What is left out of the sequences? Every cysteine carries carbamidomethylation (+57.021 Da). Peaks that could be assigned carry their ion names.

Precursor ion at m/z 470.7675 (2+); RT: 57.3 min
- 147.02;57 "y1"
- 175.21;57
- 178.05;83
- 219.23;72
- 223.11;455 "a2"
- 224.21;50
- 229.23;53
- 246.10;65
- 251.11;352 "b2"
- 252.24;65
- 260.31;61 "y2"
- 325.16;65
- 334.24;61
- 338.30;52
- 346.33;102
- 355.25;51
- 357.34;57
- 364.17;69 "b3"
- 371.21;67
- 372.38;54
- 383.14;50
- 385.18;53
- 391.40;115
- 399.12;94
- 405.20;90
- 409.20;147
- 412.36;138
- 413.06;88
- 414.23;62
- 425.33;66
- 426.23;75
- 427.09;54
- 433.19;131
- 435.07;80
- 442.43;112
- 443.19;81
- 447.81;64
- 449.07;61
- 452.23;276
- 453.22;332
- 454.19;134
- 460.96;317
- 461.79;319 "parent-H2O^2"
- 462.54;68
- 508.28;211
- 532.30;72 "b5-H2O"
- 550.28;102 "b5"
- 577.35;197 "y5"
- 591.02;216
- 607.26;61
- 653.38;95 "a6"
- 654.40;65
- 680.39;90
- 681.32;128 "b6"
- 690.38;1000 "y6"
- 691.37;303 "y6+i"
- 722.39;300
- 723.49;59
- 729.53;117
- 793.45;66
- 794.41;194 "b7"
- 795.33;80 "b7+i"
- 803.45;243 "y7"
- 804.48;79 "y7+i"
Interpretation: HILGEMLK
Confidence in the match: 99%
Calculated mass: 939.5212 Da; Precursor mass error: -0.8 ppm; Matched intensity: 44%; Bond coverage: 6 of 7; Protein: Polyribonucleotide nucleotidyltransferase (pnp, Q1DAM1); Protein positions: 532-539; Taxon: Myxococcus xanthus; Measured neutral mass: 939.520 Da; Specificity: one end was not made by the enzyme; Order taken from the database: G4-E5

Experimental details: Sample source (organism): Myxococcus xanthus DK 1622. The sample: strain: DK1622; material: colony cells from interaction zone; medium: CTT agar (1.5%); pairing: wild type with wild type (non-boundary); genotype: wild type. Cleavage enzyme: trypsin. The mass spectrometer used was LTQ Orbitrap Velos, with CID as the fragmentation method. Fragment m/z values are accurate only to about 0.5.